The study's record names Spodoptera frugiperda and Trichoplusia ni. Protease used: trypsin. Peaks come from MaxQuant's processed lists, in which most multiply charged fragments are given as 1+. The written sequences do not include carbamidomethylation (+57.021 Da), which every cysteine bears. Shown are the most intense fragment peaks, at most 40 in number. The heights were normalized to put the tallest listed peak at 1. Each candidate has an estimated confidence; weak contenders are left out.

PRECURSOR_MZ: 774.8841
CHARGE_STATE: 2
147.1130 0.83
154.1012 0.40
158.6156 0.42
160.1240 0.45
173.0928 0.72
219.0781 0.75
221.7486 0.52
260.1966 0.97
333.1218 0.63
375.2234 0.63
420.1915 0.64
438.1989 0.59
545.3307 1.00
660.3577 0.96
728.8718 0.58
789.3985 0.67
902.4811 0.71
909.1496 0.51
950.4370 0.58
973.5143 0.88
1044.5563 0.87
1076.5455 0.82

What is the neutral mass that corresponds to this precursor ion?
Subtract 1.00728 from the m/z and multiply the result by 2: 1547.754 Da.

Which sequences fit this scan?
TAGQM[Oxidation]AALEN[Deamidated]AVDIK - high, 98%

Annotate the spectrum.
y1 147.11, b2 173.09, int M[Oxidation]A 219.08, y2 260.20, int GQM[Oxidation] 333.12, y3 375.22, y5 545.33, y6 660.36, y7 789.40, y8 902.48, y9 973.51, y10 1044.56

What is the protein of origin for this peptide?
ATP-binding cassette sub-family F member 1 (LOC118262348, A0A9R0DVW5, Spodoptera frugiperda), residues 358 to 372; the same sequence is also encoded elsewhere (other genes: 2).

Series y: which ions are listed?
y1, y2, y3, y5, y6, y7, y8, y9 and y10.